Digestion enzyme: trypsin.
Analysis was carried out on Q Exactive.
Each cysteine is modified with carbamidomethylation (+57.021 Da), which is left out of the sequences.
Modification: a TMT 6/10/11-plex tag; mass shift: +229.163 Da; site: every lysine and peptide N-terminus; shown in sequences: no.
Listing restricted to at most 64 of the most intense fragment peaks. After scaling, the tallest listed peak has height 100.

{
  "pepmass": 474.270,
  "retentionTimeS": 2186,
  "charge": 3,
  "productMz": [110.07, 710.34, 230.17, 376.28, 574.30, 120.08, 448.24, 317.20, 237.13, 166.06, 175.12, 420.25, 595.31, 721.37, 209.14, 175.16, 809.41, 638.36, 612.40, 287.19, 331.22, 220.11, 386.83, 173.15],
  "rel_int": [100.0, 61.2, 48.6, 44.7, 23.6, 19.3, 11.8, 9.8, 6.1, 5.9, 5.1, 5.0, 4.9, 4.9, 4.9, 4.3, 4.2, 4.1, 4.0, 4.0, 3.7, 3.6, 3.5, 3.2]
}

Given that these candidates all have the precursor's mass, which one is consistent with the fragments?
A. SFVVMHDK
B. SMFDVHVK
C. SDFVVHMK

The answer is B. Count of matched b and y ions: 2 for A, 7 for B and 2 for C.

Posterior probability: 0.99
Explained peaks: 110.07 = imm H, 710.34 = b4, 230.17 = intact tag, 376.28 = y1, 120.08 = imm F, 448.24 = b2, 317.20 = b1, 237.13 = internal VH, 420.25 = a2, 595.31 = b3, 209.14 = internal VH-CO, 809.41 = b5, 612.40 = y3